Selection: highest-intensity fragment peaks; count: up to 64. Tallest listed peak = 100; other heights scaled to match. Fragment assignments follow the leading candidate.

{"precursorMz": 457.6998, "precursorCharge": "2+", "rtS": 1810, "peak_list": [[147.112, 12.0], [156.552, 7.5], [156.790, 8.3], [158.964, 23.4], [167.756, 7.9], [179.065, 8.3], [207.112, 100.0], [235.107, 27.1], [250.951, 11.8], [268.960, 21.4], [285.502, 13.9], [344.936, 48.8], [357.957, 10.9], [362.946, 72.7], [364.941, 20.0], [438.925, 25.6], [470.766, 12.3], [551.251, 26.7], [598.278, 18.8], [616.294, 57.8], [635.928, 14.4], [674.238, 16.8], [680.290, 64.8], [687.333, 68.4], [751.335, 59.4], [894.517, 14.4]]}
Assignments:
m/z 147.112: y1
m/z 207.112: a2
m/z 235.107: b2
m/z 551.251: y5
m/z 616.294: y6-64
m/z 680.290: y6
m/z 687.333: y7-64
m/z 751.335: y7
Best match: YAEGM[Oxidation]EAK
How sure: 99%
Runners-up: none found
Modifications: oxidation on M5
Formula: C38H59N9O15S
Intensity explained: 54%
Backbone bonds with an ion: 4 of 7
Protein match: Large ribosomal subunit protein bL9 (rplI, Q6MRP1)
Location: 132-139
Measured neutral mass: 913.385 Da

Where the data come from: Sample conditions: organism: Bdellovibrio bacteriovorus; material: cells; extract: whole cell extract; method: Q Exactive, HCD, 120 min gradient. Proteins were digested with trypsin. The peptide ions were fragmented by HCD.